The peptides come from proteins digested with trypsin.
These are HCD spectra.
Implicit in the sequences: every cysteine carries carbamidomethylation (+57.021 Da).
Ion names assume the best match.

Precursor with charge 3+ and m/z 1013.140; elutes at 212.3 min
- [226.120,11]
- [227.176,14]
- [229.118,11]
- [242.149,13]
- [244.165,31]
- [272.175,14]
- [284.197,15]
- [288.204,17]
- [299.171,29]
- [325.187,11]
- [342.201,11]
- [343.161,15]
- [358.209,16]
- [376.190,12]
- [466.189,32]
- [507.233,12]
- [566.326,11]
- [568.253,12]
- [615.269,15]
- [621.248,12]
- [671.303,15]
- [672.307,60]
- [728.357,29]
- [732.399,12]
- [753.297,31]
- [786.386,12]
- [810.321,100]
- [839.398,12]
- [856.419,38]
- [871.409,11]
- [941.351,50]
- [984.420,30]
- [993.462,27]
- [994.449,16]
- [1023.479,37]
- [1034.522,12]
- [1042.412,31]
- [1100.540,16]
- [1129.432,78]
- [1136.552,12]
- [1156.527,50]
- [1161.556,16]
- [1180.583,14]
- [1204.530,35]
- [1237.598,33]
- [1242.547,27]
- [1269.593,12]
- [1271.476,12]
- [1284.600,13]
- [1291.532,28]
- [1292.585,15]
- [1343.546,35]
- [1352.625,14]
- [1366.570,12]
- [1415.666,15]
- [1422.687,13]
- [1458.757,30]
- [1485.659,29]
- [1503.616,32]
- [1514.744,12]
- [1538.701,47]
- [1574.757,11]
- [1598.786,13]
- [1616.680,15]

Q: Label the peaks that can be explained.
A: y7 = 810.321; y10 = 1129.432; y8 = 941.351; b8 = 856.419; b12 = 1237.598; y3 = 466.189; y13 = 1503.616; y9 = 1042.412; y6 = 753.297; b7 = 728.357; internal QGI = 299.171; y18(2+) = 993.462; y11 = 1242.547; b6 = 615.269; b3 = 343.161; y14 = 1616.680; b11 = 1180.583; internal IQ = 242.149; b10-18 = 1034.522; b8-17 = 839.398; internal DL = 229.118; internal QPV = 325.187; internal PVQGLA = 566.326; internal QP = 226.120

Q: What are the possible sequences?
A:
- NDLSQGIQPVQGLALCTLSTMGSAEMCR (secure)

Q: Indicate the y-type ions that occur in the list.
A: y3, y6, y7, y8, y9, y10, y11, y13, y14 and y18.

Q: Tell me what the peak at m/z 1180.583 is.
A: The peak at m/z 1180.583 is assigned to b11, which represents the first 11 residues (NDLSQGIQPVQ), charge 1+.

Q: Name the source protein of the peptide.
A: AP-1 complex subunit gamma-like 2 (AP1G2, O75843), residues 110 to 137.

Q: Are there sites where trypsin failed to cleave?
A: Missed cleavages: none.